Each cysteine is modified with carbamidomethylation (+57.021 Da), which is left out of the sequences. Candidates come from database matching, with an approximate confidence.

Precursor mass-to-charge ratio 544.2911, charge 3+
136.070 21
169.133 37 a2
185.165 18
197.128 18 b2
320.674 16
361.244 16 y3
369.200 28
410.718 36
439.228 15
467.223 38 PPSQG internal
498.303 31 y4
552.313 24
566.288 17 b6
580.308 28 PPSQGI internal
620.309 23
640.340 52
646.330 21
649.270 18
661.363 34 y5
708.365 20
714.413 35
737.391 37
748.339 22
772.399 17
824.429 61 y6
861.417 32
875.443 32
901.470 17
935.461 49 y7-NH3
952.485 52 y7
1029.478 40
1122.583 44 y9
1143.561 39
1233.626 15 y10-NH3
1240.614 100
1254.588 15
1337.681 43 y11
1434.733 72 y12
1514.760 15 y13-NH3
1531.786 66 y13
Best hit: VPPSQGIQYYHTLK
Certainty: 0.99
PTMs: none | Explained intensity: 49% | Cleavages seen: 10 of 13 | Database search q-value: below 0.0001

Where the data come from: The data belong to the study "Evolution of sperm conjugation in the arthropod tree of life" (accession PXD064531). Sample conditions: organism: Cuerna striata; material: spermatostyles (pooled from several males); extract: SDS-PAGE gel slice, in-gel tryptic digest; fraction: gel slice 2. Proteolysis: trypsin. The mass spectrometer used for acquisition was Orbitrap Fusion Lumos.